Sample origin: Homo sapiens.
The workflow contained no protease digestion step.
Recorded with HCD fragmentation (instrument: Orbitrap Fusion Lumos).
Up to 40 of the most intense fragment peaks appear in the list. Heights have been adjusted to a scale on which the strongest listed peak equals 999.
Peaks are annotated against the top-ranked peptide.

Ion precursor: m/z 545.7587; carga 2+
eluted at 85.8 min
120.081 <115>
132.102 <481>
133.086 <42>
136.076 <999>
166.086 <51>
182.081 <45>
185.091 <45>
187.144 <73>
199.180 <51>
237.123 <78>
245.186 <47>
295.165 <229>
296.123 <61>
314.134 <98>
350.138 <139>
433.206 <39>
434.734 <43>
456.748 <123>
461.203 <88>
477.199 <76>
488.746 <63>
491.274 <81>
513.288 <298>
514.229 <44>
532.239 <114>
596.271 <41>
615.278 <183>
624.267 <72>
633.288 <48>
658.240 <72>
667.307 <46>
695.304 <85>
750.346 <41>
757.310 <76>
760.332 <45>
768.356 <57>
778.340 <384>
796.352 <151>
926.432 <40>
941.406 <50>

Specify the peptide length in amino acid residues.
Residues: 9.

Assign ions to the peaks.
| m/z | ion |
|---|---|
| 132.102 | y1+ +L |
| 295.165 | y2+ +Y |
| 477.199 | b4+ |
| 624.267 | b5+ +F |
| 695.304 | b6+ +A |
| 796.352 | b7+ +T |
| 778.340 | b7-H2O+ |
| 941.406 | b8-H2O+ |
| 596.271 | a5+ |
| 667.307 | a6+ |
| 768.356 | a7+ |
| 185.091 | int(PS) |
| 296.123 | int(PSE-H2O) |
| 314.134 | int(PSE) |
| 461.203 | int(PSEF) |
| 532.239 | int(PSEFA) |
| 633.288 | int(PSEFAT) |
| 120.081 | immonium F |
| 136.076 | immonium Y |

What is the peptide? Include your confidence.
YPSEFATYL
Confidence in the match: 99%
Alternative assignments: none

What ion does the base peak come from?
Peak at m/z 136.076, assigned immonium Y: the immonium ion of tyrosine.